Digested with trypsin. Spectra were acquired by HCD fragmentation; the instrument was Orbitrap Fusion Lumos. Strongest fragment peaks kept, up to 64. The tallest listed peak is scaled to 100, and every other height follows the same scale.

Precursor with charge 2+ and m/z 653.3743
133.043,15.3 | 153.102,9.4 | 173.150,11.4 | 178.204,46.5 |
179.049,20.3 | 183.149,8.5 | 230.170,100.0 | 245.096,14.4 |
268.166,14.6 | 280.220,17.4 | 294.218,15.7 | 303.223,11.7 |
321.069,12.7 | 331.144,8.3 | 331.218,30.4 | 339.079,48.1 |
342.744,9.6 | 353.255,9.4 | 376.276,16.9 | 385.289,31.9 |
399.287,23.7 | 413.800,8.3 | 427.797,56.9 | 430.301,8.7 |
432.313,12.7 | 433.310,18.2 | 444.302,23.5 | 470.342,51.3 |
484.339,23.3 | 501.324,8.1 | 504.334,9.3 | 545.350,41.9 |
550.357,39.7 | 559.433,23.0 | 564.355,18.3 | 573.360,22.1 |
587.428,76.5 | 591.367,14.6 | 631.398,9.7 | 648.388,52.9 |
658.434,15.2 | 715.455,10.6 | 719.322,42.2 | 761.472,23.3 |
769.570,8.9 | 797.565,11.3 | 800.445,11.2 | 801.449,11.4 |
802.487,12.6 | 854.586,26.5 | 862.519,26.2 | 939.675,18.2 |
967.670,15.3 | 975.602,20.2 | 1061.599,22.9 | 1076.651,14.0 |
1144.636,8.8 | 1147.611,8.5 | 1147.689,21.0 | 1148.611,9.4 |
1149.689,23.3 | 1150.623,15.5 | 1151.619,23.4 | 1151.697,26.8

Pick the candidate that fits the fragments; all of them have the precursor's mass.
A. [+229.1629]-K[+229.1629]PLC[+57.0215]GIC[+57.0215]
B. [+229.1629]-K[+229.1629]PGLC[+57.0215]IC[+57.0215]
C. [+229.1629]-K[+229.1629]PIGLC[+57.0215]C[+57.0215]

C, that is, [+229.1629]-K[+229.1629]PIGLC[+57.0215]C[+57.0215].

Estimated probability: 95%
Annotation: 133.043 imm. C(cam), 179.049 y1, 230.170 tag ion, 268.166 internal-PIG, 321.069 y2-H2O, 331.144 internal-GLC[+57.0215], 339.079 y2, 427.797 b4 2+, 484.339 b5 2+, 559.433 a1, 564.355 b6 2+, 587.428 b1, 719.322 y6, 769.570 a3, 797.565 b3, 854.586 b4, 939.675 a5, 967.670 b5